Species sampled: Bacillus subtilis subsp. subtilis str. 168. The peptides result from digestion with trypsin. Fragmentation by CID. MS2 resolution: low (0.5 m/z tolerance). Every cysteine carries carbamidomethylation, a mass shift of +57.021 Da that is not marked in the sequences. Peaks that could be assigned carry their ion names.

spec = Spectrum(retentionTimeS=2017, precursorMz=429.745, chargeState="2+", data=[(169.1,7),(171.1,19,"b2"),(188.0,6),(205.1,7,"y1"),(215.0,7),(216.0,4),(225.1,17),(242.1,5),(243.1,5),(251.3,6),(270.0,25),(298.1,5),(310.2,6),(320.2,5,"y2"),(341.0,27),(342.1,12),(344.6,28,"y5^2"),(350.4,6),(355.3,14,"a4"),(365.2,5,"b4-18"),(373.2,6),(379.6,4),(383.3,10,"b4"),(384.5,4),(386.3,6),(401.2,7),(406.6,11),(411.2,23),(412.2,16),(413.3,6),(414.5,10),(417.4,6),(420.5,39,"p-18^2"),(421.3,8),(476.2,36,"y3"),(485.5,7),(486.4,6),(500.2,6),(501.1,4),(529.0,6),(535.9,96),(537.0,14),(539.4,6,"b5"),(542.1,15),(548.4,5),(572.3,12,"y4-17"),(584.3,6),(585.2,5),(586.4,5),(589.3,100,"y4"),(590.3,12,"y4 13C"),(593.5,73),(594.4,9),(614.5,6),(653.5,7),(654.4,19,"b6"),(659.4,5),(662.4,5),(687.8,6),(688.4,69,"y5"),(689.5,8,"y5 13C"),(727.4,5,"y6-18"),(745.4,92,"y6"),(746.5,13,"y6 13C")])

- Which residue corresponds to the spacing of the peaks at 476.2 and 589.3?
  The separation is 113.1, consistent with leucine or isoleucine (L/I) at residue mass 113.1.

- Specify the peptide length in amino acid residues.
  7 residues long.

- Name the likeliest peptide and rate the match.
  IGVIRDW
Estimated confidence: 99%